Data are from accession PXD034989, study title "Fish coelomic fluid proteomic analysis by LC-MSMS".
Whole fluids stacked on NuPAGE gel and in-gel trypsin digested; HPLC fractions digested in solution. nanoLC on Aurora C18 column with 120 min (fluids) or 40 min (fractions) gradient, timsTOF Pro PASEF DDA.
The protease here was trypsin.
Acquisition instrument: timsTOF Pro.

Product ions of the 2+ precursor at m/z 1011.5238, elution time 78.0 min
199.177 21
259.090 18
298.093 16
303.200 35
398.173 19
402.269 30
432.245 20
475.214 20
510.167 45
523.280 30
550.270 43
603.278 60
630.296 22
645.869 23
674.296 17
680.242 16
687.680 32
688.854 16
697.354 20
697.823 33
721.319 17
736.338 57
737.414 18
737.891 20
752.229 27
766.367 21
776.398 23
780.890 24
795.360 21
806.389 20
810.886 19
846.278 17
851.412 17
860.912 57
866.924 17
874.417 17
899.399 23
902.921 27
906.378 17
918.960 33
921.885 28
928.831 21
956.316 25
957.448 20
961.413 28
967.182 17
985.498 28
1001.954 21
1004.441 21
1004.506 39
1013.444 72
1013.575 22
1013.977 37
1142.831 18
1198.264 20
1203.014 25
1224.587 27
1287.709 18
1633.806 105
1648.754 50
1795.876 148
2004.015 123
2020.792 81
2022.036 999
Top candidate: LLYC[+57.0215]GEGPIQQTLM[+15.9949]VVGK
Confidence: good
Formula: C89H148N22O27S2 | Calculated monoisotopic mass: 2021.0326 Da | Precursor error: +0.2 ppm | Explained intensity: 45% | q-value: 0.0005 | Neutral mass: 2021.033 Da | Stretches of unproven order: Y3-C4, G5-E6, G7-M14, V16-K18
Peak identities: y3 303.200, y4 402.269, y16 1795.876, b4 550.270, b6 736.338, b9-H2O 985.498, a2 199.177, parent 2022.036